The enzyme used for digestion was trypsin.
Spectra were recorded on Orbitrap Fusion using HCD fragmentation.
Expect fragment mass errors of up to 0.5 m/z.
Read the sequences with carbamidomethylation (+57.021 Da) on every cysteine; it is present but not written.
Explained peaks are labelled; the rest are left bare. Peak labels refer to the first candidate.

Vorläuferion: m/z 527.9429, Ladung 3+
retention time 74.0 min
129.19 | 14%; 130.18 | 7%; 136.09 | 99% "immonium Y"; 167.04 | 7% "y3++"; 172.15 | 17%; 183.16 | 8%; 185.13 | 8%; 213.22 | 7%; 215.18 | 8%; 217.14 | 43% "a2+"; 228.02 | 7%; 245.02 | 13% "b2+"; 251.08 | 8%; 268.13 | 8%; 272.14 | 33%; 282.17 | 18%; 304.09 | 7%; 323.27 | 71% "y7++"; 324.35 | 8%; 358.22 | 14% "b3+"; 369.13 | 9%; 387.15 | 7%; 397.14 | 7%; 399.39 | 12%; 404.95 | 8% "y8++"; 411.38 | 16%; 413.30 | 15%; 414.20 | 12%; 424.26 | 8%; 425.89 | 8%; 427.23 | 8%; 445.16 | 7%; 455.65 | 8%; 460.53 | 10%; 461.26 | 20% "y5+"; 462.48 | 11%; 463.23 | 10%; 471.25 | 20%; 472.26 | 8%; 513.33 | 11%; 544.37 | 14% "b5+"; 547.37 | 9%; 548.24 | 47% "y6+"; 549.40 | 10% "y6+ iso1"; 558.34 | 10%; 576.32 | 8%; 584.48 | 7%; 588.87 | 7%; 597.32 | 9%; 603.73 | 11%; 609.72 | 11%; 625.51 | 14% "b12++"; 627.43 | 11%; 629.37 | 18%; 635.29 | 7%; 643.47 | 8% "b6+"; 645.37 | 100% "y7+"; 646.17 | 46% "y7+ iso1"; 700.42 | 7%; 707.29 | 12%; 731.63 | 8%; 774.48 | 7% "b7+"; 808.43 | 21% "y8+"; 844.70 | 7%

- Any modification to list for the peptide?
  No.

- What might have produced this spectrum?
  * MILVSVMYPSGAGTR	99%